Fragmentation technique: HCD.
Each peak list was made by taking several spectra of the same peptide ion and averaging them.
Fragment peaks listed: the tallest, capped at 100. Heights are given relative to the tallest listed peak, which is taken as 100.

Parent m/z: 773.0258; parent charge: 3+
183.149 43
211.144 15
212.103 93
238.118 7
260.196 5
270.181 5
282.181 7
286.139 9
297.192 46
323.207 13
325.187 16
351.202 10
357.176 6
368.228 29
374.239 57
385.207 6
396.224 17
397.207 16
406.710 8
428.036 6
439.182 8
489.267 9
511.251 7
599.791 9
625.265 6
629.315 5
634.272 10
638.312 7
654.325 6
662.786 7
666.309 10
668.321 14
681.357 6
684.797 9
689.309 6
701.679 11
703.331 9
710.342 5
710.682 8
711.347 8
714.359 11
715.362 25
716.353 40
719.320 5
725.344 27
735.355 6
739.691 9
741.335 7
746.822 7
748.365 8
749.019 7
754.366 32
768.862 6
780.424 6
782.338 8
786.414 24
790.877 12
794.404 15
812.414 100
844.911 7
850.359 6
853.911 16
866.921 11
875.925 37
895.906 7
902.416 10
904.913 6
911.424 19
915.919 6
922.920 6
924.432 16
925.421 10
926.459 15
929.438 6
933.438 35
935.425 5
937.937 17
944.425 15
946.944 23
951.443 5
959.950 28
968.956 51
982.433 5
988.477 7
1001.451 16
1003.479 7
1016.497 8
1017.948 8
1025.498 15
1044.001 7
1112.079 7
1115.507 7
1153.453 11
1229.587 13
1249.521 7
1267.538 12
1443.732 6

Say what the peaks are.
* 212.103 = b3
* 260.196 = y2
* 270.181 = int. GIV
* 282.181 = int. PLA
* 297.192 = a4
* 325.187 = b4
* 368.228 = a5
* 374.239 = y4
* 396.224 = b5
* 406.710 = y8^2
* 439.182 = int. PPED
* 489.267 = y5
* 634.272 = y12-H2O^2
* 684.797 = y13-H2O^2
* 715.362 = y7
* 741.335 = y14-H2O^2
* 790.877 = y15-H2O^2
* 794.404 = y8-H2O
* 812.414 = y8
* 875.925 = y17-H2O^2
* 926.459 = y9
* 1267.538 = y12-H2O

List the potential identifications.
GGPLADGIVITPSHNPPEDGGIK with 2 × a potassium ion in place of a proton (+37.956 Da) (unlocalised) (high, 99%)

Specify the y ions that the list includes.
y2, y4, y5, y7, y8 and y9.

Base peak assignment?
m/z 812.414: y8, the last 8 residues (PPEDGGIK), charge 1+.

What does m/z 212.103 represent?
It is b3 at m/z 212.103: the first 3 residues (GGP), charge 1+.

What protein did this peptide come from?
Phosphoglucomutase (pgm, P36938), residues 134 to 156.